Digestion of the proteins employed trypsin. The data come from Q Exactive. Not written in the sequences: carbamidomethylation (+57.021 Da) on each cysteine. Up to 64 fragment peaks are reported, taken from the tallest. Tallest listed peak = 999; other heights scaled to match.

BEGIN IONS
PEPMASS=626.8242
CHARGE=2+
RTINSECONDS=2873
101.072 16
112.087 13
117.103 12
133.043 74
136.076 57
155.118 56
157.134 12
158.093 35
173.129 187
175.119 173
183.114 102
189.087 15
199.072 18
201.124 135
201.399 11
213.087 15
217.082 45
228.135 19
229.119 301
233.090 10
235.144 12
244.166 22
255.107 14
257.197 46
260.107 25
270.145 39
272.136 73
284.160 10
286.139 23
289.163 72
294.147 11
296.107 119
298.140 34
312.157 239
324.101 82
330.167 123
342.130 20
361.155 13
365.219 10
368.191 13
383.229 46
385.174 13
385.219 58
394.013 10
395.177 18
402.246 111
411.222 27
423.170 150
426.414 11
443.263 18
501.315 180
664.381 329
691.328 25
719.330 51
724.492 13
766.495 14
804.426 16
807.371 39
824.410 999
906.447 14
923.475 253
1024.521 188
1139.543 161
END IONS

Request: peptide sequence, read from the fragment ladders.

The uncharged mass of the precursor at m/z 626.8242 (2+) is 1251.634 Da.

y ions, from the C-terminus, starting at water plus a proton (19.018):
y1 175.119: +156.101 = R
y2 289.163: +114.044 = N
y3 402.246: +113.083 = L/I
y4 501.315: +99.069 = V
y5 664.381: +163.066 = Y
y6 824.410: +160.029 = C(+57.02)
y7 923.475: +99.065 = V
y8 1024.521: +101.046 = T
y9 1139.543: +115.022 = D
From the last y ion to the whole peptide (MH+): 113.10 = L/I

Reading from the N-terminal end, the b series starts at a proton (1.007):
b2 229.119: +228.112 = a mass that would fit D + L/I, or E + V, or M + P
b3 330.167: +101.048 = T

Match: LDTVCYVLNR, calculated mass 1251.628 Da. The steps do not tell L from I, so the letters chosen there are not shown by the ladders.

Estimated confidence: 99%
Explained peaks:
y6: 824.410
y5: 664.381
b2: 229.119
y7: 923.475
b3-H2O: 312.157
y8: 1024.521
y4: 501.315
y1: 175.119
y9: 1139.543
VCY internal: 423.170
a2: 201.124
b3: 330.167
CY-CO internal: 296.107
y3: 402.246
CY internal: 324.101
imm C(cam): 133.043
y2-NH3: 272.136
y2: 289.163
y3-NH3: 385.219
imm Y: 136.076
DT internal: 217.082
y1-NH3: 158.093
b4-H2O: 411.222
VC internal: 260.107
LN internal: 228.135
DT-H2O internal: 199.072
DT-CO internal: 189.087
y7-NH3: 906.447
TVC internal: 361.155
imm R-NH3: 112.087